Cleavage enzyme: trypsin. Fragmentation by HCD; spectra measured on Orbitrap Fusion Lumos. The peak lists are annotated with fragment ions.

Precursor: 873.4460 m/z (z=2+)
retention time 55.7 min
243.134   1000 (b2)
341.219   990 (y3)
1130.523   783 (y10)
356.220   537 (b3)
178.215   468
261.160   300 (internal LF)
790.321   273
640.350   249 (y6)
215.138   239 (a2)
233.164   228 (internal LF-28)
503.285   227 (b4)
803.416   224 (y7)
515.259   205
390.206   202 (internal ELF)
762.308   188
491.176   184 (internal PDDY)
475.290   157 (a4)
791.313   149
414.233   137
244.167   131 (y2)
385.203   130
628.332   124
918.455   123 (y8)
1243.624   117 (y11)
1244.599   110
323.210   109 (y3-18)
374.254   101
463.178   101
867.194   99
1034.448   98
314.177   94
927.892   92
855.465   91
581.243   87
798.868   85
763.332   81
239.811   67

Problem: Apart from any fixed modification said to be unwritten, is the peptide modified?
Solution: No modification to report.

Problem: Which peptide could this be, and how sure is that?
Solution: LELFLPDDYPMAPPK (prob. 99%)

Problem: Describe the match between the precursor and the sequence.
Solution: Theoretical m/z = 873.4446, thus error = +1.6 ppm.

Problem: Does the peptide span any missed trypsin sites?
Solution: None present.

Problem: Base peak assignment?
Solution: The ion b2 accounts for m/z 243.134: the first 2 residues (LE), charge 1+.

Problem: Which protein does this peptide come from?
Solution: Uncharacterized protein (I4F81_002030, A0ACC3BNX4, Pyropia yezoensis), residues 173 to 187 (other genes whose proteins hold it: 1).